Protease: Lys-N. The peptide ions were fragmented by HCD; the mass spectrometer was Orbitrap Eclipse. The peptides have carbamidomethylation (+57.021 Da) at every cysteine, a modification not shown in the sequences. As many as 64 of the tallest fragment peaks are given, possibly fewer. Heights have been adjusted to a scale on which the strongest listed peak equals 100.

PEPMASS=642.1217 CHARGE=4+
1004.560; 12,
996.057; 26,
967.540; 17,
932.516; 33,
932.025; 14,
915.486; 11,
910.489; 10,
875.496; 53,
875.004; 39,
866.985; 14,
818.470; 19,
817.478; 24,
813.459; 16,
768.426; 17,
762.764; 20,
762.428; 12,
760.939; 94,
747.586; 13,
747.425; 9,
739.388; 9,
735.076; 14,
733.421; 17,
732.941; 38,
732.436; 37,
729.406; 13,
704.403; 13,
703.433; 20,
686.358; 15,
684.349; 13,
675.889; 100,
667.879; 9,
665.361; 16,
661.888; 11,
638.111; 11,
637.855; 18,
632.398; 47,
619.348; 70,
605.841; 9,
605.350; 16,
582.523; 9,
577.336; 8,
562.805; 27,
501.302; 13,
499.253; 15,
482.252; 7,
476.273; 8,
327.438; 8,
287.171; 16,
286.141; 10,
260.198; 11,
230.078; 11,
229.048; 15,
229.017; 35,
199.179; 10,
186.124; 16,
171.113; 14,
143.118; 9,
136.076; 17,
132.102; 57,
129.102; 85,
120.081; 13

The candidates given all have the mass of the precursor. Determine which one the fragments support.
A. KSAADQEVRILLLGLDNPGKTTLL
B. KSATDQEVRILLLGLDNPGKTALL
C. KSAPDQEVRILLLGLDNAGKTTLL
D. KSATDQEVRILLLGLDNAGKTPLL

The answer is C, KSAPDQEVRILLLGLDNAGKTTLL.

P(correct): 99%
Assigned peaks: y1 = 132.102 | y6 = 632.398 | y7 = 703.433 | y8 = 817.478 | y9 = 932.516 | b3 = 287.171 | b5 = 499.253 | b10^2 = 562.805 | b11^2 = 619.348 | b12^2 = 675.889 | b13^2 = 732.436 | b14^2 = 760.939 | b16^2 = 875.004 | b17^2 = 932.025 | b18^2 = 967.540 | b19^2 = 996.057 | y9-17 = 915.486 | precursor-17^4 = 637.855 | internal-LG-28 = 143.118 | internal-LG = 171.113 | internal-GK = 186.124 | internal-DN = 230.078 | internal-GLD = 286.141 | precursor-17^4 isotope = 638.111 | b13^2 isotope = 732.941